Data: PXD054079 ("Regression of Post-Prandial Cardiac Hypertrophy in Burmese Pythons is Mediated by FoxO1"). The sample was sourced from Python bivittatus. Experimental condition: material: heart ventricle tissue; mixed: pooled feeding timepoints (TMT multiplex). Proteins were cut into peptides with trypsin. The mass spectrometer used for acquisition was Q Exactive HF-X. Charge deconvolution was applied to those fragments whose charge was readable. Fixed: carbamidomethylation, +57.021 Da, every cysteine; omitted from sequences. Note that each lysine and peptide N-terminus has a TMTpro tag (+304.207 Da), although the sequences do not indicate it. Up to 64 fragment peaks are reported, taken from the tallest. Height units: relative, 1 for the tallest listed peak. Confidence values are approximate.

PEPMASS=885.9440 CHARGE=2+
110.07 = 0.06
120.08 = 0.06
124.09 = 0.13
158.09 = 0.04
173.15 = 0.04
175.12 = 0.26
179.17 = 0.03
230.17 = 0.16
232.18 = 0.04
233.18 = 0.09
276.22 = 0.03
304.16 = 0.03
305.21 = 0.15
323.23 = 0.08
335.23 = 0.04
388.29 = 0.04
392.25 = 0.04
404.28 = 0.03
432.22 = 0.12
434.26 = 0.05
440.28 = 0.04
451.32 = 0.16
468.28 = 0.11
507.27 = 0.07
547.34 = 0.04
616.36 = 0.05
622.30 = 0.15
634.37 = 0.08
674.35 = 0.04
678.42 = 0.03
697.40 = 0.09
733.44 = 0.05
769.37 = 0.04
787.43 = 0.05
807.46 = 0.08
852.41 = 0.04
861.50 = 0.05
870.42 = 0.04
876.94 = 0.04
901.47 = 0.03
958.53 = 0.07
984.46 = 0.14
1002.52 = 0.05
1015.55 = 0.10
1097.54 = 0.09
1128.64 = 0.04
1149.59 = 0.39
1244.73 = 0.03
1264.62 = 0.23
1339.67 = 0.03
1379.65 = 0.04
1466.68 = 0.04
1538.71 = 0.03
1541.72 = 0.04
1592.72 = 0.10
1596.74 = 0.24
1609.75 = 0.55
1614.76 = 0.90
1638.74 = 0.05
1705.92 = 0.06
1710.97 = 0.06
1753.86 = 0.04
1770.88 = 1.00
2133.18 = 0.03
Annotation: 175.12 [y1] | 304.16 [y2] | 432.22 [y3] | 674.35 [y5] | 787.43 [y6] | 901.47 [y7] | 1002.52 [y8] | 1149.59 [y9] | 1264.62 [y10] | 1379.65 [y11] | 392.25 [b1] | 507.27 [b2] | 622.30 [b3] | 769.37 [b4] | 870.42 [b5] | 984.46 [b6] | 1097.54 [b7] | 1339.67 [b9] | 158.09 [y1-NH3] | 852.41 [b5-H2O] | 876.94 [p-H2O²⁺] | 1770.88 [p] | 120.08 [imm F] | 305.21 [cleaved tag]
Interpretation: SDDFTNLLEQER
Reliability: very high
Elemental formula: C69[13C]7H120N18[15N]2O28; Calculated monoisotopic mass: 1769.8756 Da; Backbone bonds with an ion: 10 of 11